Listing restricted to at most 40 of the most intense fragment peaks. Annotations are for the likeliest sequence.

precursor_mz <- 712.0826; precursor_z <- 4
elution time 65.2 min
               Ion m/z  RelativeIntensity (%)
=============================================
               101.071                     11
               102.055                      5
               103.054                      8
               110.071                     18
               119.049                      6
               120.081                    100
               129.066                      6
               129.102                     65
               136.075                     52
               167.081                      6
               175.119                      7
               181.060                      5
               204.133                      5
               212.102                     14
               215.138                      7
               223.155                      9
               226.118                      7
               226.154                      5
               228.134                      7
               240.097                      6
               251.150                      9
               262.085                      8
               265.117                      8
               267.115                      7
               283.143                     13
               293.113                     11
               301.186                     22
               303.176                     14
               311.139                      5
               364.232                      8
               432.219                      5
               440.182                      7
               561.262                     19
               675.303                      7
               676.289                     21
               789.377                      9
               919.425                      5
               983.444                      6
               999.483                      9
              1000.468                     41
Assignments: [(175.119, "y1"), (303.176, "y2"), (432.219, "y3"), (561.262, "y4"), (676.289, "y5"), (789.377, "y6"), (1000.468, "y8"), (919.425, "b8"), (983.444, "y8-NH3"), (212.102, "int. PN"), (228.134, "int. LN"), (262.085, "int. NM(+15.99)"), (265.117, "int. YE-CO"), (283.143, "int. FY-CO"), (293.113, "int. YE"), (311.139, "int. FY"), (440.182, "int. FYE"), (101.071, "Imm-Q"), (102.055, "Imm-E"), (120.081, "Imm-F"), (136.075, "Imm-Y")]
Suggested sequence: FNKDQQSAFYEILNM(+15.99)PNLN(+0.98)EEQR 90%
Calculated mass: 2844.3025 Da
Precursor error: -0.4 ppm
Bonds covered: 8 of 22
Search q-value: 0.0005
Source protein: Immunoglobulin G-binding protein A (spa, P38507)
Species: Staphylococcus aureus
Observed mass: 2844.301 Da

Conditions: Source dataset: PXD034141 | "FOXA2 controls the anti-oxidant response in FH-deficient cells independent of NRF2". Sample origin: Mus musculus. Protease for the digest: trypsin. Setup: Q Exactive HF, HCD.